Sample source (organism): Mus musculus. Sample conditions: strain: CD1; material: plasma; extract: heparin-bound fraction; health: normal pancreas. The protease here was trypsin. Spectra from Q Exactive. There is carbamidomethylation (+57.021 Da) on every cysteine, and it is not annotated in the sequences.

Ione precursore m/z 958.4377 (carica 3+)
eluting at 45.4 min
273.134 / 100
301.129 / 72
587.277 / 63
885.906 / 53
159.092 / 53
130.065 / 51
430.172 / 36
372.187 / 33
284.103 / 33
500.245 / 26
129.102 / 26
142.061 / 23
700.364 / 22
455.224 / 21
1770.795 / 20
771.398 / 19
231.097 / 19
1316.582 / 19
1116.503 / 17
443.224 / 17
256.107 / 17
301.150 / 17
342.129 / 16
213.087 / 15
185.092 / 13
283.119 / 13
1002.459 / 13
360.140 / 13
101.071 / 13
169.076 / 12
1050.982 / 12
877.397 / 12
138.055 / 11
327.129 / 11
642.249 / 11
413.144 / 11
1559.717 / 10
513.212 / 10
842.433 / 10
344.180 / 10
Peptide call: NWETEITTQPDGGKAENCAALSGAAN[-17.0265]GK
Estimated confidence: medium, 75%
Measured neutral mass: 2872.291 Da
Interpreted peaks:
273.134 / 100 a2
301.129 / 72 b2
587.277 / 63 y7
885.906 / 53 y19 2+
159.092 / 53 immonium W
130.065 / 51 unassigned
430.172 / 36 b3
372.187 / 33 y4
284.103 / 33 b2-NH3
500.245 / 26 y6
129.102 / 26 y1-H2O
142.061 / 23 unassigned
700.364 / 22 y8
455.224 / 21 internal PDGGK
1770.795 / 20 y19
771.398 / 19 y9
231.097 / 19 internal ET
1316.582 / 19 y14
1116.503 / 17 y12
443.224 / 17 y5
256.107 / 17 unassigned
301.150 / 17 y3
342.129 / 16 internal ETE-H2O
213.087 / 15 internal PD
185.092 / 13 internal PD-CO
283.119 / 13 b2-H2O
1002.459 / 13 y11
360.140 / 13 internal ETE
101.071 / 13 immonium Q
169.076 / 12 unassigned
1050.982 / 12 y22 2+
877.397 / 12 y19-NH3 2+
138.055 / 11 unassigned
327.129 / 11 internal PDGG
642.249 / 11 b5-H2O
413.144 / 11 b3-NH3
1559.717 / 10 unassigned
513.212 / 10 b4-H2O
842.433 / 10 y10
344.180 / 10 internal TEI